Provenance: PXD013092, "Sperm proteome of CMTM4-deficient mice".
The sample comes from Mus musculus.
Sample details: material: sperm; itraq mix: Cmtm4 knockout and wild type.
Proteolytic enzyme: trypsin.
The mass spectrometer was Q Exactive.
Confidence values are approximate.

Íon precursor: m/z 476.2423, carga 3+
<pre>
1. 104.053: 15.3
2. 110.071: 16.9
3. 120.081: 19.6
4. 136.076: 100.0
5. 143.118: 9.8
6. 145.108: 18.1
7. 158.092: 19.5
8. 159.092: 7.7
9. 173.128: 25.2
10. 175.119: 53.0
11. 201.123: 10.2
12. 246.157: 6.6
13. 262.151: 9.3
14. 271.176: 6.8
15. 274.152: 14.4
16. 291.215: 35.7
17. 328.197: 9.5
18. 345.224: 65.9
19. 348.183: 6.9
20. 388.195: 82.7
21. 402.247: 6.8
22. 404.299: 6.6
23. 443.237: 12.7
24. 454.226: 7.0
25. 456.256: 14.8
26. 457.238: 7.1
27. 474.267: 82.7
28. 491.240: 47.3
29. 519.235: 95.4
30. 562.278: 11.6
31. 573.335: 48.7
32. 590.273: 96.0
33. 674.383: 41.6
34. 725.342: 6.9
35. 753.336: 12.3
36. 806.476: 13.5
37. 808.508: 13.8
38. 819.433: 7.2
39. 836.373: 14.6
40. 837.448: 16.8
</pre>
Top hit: (itraq4)-ENMAYTVEGIR
Confidence: secure, 99%
Source protein: Cytochrome b-c1 complex subunit 2, mitochondrial (Uqcrc2, Q9DB77) | Position in protein: 117-127 | Taxon: Mus musculus | Neutral mass: 1425.705 Da | Order taken from the database: G9-I10
Matched peaks:
104.053 Imm-M
136.076 Imm-Y
145.108 cleaved tag
158.092 y1-NH3
173.128 internal TV-CO
175.119 y1
201.123 internal TV
246.157 a1
271.176 y2-NH3
274.152 b1
328.197 y3-NH3
345.224 y3
388.195 b2
456.256 y4-H2O
457.238 y4-NH3
474.267 y4
491.240 a3
519.235 b3
562.278 a4
573.335 y5
590.273 b4
674.383 y6
725.342 a5
753.336 b5
819.433 y7-H2O
836.373 b6-H2O
837.448 y7